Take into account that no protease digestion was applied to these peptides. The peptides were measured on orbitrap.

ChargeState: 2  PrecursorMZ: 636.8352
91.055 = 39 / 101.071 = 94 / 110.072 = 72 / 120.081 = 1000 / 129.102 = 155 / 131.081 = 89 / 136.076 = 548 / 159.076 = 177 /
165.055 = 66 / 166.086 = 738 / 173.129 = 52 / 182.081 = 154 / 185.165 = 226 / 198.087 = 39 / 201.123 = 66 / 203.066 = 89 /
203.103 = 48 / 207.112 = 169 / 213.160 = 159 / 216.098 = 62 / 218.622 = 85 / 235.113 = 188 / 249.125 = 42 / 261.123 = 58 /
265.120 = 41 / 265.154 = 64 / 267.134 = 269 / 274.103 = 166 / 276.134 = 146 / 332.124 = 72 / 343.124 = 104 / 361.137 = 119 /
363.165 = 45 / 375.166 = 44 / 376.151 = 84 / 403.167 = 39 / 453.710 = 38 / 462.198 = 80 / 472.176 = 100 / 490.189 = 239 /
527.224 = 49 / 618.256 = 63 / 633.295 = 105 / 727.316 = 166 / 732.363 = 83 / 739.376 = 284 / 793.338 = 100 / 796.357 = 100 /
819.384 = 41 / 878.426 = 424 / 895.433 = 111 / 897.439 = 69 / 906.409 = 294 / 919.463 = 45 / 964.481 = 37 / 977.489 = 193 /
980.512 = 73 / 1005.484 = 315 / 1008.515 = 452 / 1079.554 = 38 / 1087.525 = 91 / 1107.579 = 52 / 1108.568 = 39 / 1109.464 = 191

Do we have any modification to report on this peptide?
No modification to report.

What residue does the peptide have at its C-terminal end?
The residue is phenylalanine (F).

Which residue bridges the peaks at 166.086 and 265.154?
It works out to 99.068, which fits valine (V) (residue mass 99.068).

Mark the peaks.
166.086 -> y1 +F, 265.154 -> y2 +V, 897.439 -> y8, 213.160 -> b2 +VL, 739.376 -> b6, 1008.515 -> b9 +PTA, 1107.579 -> b10 +V, 919.463 -> b8-H2O, 185.165 -> a2, 980.512 -> a9, 527.224 -> int YPHE, 633.295 -> int PHEPTA, 110.072 -> H immonium, 120.081 -> F immonium, 136.076 -> Y immonium

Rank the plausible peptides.
VLYPHEPTAVF
Estimated probability: 99%

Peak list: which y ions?
y1, y2 and y8.

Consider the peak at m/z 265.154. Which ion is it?
You are looking at y2 at m/z 265.154, which corresponds to the last 2 residues (VF), charge 1+.